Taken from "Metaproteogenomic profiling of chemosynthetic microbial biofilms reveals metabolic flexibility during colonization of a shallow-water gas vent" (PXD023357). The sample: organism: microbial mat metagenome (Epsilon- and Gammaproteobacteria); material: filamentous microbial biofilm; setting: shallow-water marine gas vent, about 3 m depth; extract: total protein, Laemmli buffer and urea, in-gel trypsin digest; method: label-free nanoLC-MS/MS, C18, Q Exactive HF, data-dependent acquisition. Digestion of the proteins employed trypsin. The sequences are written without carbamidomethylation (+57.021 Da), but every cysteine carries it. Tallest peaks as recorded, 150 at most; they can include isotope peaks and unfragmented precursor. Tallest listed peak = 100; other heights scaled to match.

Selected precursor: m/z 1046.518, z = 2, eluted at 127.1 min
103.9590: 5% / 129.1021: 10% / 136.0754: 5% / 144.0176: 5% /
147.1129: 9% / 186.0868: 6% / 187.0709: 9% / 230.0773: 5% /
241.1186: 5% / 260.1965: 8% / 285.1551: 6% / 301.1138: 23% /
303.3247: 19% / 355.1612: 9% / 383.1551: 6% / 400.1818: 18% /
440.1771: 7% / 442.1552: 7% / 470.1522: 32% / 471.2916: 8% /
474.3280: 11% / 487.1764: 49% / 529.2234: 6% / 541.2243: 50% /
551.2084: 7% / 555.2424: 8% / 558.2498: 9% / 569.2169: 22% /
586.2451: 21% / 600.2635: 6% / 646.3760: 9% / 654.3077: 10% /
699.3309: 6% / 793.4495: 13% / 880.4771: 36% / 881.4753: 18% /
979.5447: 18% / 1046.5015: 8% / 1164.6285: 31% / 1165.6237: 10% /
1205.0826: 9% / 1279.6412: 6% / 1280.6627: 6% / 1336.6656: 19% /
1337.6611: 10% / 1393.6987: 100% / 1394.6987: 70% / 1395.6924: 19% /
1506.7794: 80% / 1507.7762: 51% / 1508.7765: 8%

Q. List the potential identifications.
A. GEDNAVIGGDGQVSFGDTILK
Chance of being right: 99%
Competing matches: -

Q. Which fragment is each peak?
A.
1393.6987	y14
1506.7794	y15
1394.6987	y14 13C
1507.7762	y15 13C
487.1764	b5
880.4771	y8
470.1522	b5-17
1164.6285	y11
301.1138	internal-DNA
569.2169	b6-17
586.2451	b6
1336.6656	y13
1395.6924	y14 13C2
400.1818	internal-DNAV
979.5447	y9
881.4753	y8 13C
793.4495	y7
474.3280	y4
1337.6611	y13 13C
129.1021	y1-18
1165.6237	y11 13C
147.1129	y1
646.3760	y6
558.2498	a6
187.0709	b2
260.1965	y2
1508.7765	y15 13C2
1279.6412	y12
186.0868	internal-NA
285.1551	internal-NAV
699.3309	b7
230.0773	internal-DN

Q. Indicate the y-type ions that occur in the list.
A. y1, y2, y4, y6, y7, y8, y9, y11, y12, y13, y14 and y15.

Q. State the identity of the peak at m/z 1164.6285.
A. For m/z 1164.6285, the assignment is y11: the last 11 residues (GQVSFGDTILK), charge 1+.

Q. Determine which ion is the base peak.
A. Ion y14 is the peak at m/z 1393.6987: the last 14 residues (GGDGQVSFGDTILK), charge 1+.

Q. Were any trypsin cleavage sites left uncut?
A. No site was missed.